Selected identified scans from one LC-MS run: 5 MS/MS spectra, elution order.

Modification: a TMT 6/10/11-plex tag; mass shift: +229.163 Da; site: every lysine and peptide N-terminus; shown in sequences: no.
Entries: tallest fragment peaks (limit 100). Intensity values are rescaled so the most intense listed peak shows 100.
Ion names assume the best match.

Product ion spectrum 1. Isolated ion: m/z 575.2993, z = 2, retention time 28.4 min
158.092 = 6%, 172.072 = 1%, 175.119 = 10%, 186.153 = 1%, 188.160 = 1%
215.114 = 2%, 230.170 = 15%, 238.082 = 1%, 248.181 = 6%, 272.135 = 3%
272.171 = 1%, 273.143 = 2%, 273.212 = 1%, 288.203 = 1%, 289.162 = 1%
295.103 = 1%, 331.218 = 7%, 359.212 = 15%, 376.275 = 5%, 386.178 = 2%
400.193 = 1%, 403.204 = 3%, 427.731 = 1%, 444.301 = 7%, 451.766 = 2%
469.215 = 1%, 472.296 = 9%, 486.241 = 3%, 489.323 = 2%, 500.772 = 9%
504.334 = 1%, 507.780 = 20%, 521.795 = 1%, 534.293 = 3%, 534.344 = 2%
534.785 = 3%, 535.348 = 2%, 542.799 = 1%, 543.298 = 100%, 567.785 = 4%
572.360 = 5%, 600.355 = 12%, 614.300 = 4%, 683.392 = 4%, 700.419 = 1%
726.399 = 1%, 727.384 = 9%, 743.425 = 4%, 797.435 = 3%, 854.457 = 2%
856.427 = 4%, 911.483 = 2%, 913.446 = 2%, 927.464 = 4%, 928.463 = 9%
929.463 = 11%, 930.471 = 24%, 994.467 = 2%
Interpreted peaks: 175.119 y1 +R, 289.162 y3 +GG, 403.204 y4 +N, 359.212 b1 +E, 472.296 b2 +I, 600.355 b3 +Q, 158.092 y1-NH3, 215.114 y2-NH3, 272.135 y3-NH3, 386.178 y4-NH3, 486.241 y5-CH4SO, 614.300 y6-CH4SO, 727.384 y7-CH4SO, 683.392 b4-CH4SO, 797.435 b5-CH4SO, 854.457 b6-CH4SO, 911.483 b7-CH4SO, 331.218 a1, 444.301 a2, 572.360 a3, 543.298 prec-CH4SO++, 230.170 whole tag
Call: EIQM(+15.99)NGGR
Conf.: 99%
Mass error: +2.6 ppm; Bond coverage: 6 of 7; Measured neutral mass: 1148.584 Da

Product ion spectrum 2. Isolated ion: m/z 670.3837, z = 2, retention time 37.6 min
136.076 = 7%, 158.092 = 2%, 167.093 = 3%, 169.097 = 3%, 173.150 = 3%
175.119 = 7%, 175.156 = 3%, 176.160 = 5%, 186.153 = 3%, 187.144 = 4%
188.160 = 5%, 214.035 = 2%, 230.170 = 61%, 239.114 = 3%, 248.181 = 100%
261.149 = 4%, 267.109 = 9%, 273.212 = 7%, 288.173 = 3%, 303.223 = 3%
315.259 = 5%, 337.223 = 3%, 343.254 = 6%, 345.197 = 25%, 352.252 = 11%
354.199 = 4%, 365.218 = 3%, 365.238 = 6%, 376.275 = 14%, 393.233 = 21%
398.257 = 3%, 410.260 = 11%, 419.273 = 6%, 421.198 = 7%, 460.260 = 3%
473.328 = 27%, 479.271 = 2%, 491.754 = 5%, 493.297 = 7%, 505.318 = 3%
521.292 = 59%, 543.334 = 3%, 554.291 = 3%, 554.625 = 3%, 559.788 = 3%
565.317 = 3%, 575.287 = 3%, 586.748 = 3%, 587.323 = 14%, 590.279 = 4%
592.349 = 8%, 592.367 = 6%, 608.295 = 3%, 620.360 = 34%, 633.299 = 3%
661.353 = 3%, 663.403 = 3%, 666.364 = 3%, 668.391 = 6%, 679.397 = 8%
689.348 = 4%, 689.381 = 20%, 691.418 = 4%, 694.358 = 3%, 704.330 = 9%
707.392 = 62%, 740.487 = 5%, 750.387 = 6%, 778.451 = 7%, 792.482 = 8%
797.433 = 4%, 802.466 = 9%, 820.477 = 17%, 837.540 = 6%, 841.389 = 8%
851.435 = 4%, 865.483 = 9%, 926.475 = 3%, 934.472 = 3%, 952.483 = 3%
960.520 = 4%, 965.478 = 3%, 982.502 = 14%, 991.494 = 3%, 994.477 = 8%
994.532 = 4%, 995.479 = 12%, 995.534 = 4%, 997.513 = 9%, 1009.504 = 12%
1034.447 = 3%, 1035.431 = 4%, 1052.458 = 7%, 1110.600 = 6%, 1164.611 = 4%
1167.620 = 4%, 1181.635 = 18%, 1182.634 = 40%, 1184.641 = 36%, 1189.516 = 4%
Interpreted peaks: 376.275 y1 +K, 505.318 y2 +E, 668.391 y3 +Y, 797.433 y4 +E, 926.475 y5 +E, 997.513 y6 +A, 343.254 b1 +I, 543.334 b3 +AE, 315.259 a1, 136.076 immonium Y, 230.170 whole tag
Call: IAEEYEK
Conf.: 90%
Mass error: +6.8 ppm; Bond coverage: 6 of 6; Measured neutral mass: 1338.753 Da

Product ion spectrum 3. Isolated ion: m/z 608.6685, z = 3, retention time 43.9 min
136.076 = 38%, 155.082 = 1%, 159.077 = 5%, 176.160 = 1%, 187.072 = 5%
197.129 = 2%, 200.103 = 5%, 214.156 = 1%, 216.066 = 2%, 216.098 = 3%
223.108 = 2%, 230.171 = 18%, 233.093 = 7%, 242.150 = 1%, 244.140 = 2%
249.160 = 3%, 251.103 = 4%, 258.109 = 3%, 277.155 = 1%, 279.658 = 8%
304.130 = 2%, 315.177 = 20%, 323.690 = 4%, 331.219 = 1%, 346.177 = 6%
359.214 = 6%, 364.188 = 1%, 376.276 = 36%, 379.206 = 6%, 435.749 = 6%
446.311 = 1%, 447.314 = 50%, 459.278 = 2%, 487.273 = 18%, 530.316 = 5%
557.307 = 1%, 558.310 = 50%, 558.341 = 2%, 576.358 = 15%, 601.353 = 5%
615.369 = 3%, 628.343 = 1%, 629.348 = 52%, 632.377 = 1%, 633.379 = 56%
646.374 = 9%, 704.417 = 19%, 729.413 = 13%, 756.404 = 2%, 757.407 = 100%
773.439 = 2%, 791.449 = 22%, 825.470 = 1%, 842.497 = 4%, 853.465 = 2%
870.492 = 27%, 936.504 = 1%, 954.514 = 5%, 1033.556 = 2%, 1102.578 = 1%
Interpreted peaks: 376.276 y1 +K, 447.314 y2 +A, 576.358 y3 +E, 633.379 y4 +G, 704.417 y5 +A, 791.449 y6 +S, 954.514 y7 +Y, 359.214 b1 +E, 487.273 b2 +Q, 558.310 b3 +A, 629.348 b4 +A, 757.407 b5 +Q, 870.492 b6 +L, 1033.556 b7 +Y, 558.341 y3-H2O, 615.369 y4-H2O, 773.439 y6-H2O, 936.504 y7-H2O, 853.465 b6-NH3, 1102.578 b8-H2O, 331.219 a1, 459.278 a2, 530.316 a3, 601.353 a4, 729.413 a5, 842.497 a6, 159.077 int. SA, 187.072 int. GE, 200.103 int. QA, 214.156 int. QL-CO, 216.098 int. SAG, 223.108 int. YS-CO, 233.093 int. YS-H2O, 242.150 int. QL, 249.160 int. LY-CO, 251.103 int. YS, 258.109 int. AGE, 277.155 int. LY, 346.177 int. LYS-H2O, 364.188 int. LYS, 136.076 immonium Y, 230.171 whole tag
Call: EQAAQLYSAGEAK
Conf.: 99%
Mass error: +0.3 ppm; Bond coverage: 12 of 12; Measured neutral mass: 1822.984 Da

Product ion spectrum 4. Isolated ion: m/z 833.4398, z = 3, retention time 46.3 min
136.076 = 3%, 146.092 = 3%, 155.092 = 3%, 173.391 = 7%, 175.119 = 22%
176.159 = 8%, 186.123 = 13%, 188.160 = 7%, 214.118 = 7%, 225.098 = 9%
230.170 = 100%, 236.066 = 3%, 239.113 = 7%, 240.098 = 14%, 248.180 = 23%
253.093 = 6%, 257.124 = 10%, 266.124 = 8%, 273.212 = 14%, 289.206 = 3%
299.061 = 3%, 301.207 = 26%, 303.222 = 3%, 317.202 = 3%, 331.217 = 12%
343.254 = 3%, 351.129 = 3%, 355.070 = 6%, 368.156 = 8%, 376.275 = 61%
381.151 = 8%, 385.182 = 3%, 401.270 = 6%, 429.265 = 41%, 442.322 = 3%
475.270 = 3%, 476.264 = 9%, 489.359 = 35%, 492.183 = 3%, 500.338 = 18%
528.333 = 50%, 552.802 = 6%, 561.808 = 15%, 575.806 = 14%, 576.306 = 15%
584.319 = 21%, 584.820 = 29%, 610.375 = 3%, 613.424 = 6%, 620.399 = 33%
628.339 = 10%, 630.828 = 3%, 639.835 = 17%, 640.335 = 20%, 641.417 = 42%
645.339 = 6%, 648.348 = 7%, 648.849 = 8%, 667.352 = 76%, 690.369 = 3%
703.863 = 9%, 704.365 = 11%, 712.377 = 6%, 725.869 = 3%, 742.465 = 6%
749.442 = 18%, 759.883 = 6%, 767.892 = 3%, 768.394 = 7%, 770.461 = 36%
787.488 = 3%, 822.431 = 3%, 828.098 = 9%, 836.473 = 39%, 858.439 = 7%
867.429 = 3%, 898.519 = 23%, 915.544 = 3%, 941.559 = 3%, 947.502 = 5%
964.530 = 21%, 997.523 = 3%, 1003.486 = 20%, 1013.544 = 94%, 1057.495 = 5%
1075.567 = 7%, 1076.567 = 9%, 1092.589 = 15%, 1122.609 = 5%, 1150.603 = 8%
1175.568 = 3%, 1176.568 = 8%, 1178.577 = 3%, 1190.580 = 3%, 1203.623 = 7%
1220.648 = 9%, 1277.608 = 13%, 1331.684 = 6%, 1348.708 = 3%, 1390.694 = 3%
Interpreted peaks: 376.275 y1 +K, 489.359 y2 +L, 620.399 y3 +M, 749.442 y4 +E, 836.473 y5 +S, 964.530 y6 +Q, 1092.589 y7 +Q, 1220.648 y8 +Q, 1348.708 y9 +Q, 301.207 b1 +A, 429.265 b2 +Q, 528.333 b3 +V, 641.417 b4 +L, 770.461 b5 +E, 898.519 b6 +Q, 1013.544 b7 +D, 1150.603 b8 +H, 575.806 b8++, 639.835 b9++ +Q, 703.863 b10++ +Q, 767.892 b11++ +Q, 947.502 y6-NH3, 1075.567 y7-NH3, 1203.623 y8-NH3, 1331.684 y9-NH3, 630.828 b9-H2O++, 273.212 a1, 401.270 a2, 500.338 a3, 613.424 a4, 742.465 a5, 1122.609 a8, 225.098 int. DH-CO, 253.093 int. DH, 257.124 int. QQ, 266.124 int. HQ, 381.151 int. QDH, 385.182 int. QQQ, 230.170 whole tag, 576.306 b8++ iso1, 640.335 b9++ iso1, 704.365 b10++ iso1, 1076.567 y7-NH3 iso1
Call: AQVLEQDHQQQQSEMLK
Conf.: 99%
Mass error: -1.0 ppm; Bond coverage: 16 of 16; Measured neutral mass: 2497.298 Da

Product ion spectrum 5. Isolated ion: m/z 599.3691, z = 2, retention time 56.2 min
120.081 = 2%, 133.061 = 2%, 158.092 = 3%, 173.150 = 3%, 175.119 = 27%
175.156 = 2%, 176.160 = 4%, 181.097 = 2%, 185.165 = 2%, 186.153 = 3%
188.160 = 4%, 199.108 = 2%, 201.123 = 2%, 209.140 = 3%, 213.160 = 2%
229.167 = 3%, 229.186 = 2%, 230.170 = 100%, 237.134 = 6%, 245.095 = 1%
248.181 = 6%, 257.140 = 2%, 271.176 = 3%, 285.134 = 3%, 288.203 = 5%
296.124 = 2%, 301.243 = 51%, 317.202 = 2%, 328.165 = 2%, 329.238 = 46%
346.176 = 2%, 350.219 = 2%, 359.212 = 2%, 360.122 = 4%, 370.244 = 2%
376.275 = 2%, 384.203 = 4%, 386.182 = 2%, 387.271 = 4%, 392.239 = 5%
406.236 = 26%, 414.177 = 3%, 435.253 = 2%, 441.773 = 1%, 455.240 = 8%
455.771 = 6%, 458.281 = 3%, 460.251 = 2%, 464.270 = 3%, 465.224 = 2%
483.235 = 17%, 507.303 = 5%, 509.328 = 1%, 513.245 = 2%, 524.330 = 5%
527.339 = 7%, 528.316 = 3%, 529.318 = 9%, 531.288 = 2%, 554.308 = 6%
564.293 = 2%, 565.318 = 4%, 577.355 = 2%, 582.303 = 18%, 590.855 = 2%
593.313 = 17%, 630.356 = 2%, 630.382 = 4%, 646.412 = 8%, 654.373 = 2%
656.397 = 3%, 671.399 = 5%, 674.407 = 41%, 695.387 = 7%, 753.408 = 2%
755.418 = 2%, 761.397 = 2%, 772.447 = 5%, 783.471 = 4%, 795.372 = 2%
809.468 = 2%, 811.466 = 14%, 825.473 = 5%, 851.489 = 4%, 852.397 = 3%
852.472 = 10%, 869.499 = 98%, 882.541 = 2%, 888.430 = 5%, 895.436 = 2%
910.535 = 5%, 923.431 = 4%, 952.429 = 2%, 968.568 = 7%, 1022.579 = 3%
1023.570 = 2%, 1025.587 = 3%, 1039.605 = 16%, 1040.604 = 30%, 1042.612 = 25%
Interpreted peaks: 175.119 y1 +R, 288.203 y2 +I, 387.271 y3 +V, 524.330 y4 +H, 671.399 y5 +F, 772.447 y6 +T, 869.499 y7 +P, 435.253 y7++, 329.238 b1 +V, 527.339 b3 +PT, 674.407 b4 +F, 811.466 b5 +H, 406.236 b5++, 910.535 b6 +V, 455.771 b6++, 158.092 y1-NH3, 271.176 y2-NH3, 370.244 y3-NH3, 507.303 y4-NH3, 654.373 y5-NH3, 755.418 y6-NH3, 851.489 y7-H2O, 852.472 y7-NH3, 509.328 b3-H2O, 656.397 b4-H2O, 301.243 a1, 646.412 a4, 783.471 a5, 882.541 a6, 590.855 prec-NH3++, 181.097 int. PT-H2O, 185.165 int. VI-CO, 199.108 int. PT, 209.140 int. HV-CO, 213.160 int. VI, 237.134 int. HV, 257.140 int. FH-CO, 285.134 int. FH, 328.165 int. PTF-H2O, 346.176 int. PTF, 350.219 int. HVI, 384.203 int. FHV, 386.182 int. TFH, 483.235 int. PTFH, 582.303 int. PTFHV, 695.387 int. PTFHVI, 120.081 immonium F, 230.170 whole tag
Call: VPTFHVIR
Conf.: 99%
Mass error: +0.3 ppm; Bond coverage: 7 of 7; Measured neutral mass: 1196.724 Da

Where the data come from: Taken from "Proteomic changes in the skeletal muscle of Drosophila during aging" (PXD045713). The sample under study is from Drosophila melanogaster. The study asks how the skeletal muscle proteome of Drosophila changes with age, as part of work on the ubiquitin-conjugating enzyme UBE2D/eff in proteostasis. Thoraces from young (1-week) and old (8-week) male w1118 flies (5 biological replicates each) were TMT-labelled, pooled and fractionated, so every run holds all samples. Thoraces (50 per sample) homogenised in 8 M urea, LysC/trypsin digestion, TMT 10-plex labelling, pooled, basic pH reverse-phase fractionation, acidic pH C18 nanoLC-MS/MS on Orbitrap Fusion, data-dependent HCD. Protease for the digest: trypsin. Tandem mass spectra were obtained on Orbitrap Fusion by means of HCD fragmentation.